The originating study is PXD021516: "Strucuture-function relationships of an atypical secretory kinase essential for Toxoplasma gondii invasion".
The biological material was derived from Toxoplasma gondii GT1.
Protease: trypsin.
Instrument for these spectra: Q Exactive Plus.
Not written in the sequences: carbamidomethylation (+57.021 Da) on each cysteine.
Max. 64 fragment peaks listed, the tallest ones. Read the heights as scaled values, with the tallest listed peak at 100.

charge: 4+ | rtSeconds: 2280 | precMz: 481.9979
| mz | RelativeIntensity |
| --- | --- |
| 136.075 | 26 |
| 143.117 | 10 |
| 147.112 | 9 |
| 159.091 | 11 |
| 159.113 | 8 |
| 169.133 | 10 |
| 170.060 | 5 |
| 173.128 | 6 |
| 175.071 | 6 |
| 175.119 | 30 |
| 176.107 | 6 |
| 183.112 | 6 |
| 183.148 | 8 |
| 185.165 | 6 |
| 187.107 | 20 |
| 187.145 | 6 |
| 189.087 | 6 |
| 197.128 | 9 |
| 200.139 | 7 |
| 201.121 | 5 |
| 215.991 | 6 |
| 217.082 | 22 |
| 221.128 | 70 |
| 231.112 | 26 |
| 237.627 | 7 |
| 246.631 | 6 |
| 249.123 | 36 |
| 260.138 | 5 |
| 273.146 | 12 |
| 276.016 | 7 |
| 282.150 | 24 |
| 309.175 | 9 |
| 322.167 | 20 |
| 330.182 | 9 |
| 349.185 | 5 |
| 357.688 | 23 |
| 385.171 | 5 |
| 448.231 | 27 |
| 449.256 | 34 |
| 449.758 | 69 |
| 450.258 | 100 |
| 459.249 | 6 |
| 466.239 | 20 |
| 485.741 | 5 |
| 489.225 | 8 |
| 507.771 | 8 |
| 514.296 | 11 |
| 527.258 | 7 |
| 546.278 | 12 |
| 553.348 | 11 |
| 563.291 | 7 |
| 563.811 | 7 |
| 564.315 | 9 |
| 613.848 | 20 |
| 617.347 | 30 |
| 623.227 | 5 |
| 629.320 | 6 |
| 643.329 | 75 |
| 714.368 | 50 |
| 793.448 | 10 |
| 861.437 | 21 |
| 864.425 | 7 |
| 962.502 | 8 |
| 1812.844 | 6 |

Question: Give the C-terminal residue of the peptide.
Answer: It is arginine (R).

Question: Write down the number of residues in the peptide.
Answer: 18 amino acid residues.

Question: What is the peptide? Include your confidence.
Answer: GVHTAPVSDVTFAPSHFR - 0.99

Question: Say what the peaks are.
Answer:
  175.12 y1
  273.15 b6-H2O(2+)
  282.15 b6(2+)
  322.17 y5(2+)
  357.69 y6(2+)
  448.23 b5-H2O
  459.25 y3
  466.24 b5
  546.28 y4
  563.29 b6
  643.33 y5
  714.37 y6
  861.44 y7
  864.43 b9
  962.50 y8